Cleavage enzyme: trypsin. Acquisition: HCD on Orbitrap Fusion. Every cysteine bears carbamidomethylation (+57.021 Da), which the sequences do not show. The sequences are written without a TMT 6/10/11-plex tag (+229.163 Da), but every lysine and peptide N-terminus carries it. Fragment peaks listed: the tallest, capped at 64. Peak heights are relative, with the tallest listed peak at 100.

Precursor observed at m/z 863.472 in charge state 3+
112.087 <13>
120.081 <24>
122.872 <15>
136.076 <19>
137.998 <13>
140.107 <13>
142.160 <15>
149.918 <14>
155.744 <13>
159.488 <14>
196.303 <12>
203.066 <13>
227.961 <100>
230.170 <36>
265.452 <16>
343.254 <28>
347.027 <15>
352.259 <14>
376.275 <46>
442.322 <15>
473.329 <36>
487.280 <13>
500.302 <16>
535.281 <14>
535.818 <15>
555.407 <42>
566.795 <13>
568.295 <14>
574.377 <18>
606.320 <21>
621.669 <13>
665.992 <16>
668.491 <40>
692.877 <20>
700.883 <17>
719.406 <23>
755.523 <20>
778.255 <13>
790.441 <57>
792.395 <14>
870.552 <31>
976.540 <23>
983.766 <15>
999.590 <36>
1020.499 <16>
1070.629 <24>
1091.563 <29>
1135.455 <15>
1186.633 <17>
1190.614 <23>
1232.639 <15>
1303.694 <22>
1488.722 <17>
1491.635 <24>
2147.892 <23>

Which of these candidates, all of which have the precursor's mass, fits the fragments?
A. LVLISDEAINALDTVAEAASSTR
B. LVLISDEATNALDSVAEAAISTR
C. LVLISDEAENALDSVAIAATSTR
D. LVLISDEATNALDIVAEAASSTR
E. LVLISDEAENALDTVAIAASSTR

C; LVLISDEAENALDSVAIAATSTR.

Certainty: 0.99
Ions assigned: 535.281 y5 | 606.320 y6 | 719.406 y7 | 790.441 y8 | 976.540 y10 | 1091.563 y11 | 343.254 b1 | 442.322 b2 | 555.407 b3 | 668.491 b4 | 755.523 b5 | 870.552 b6 | 999.590 b7 | 1070.629 b8 | 1186.633 y12-H2O | 112.087 R-NH3 immonium | 230.170 whole tag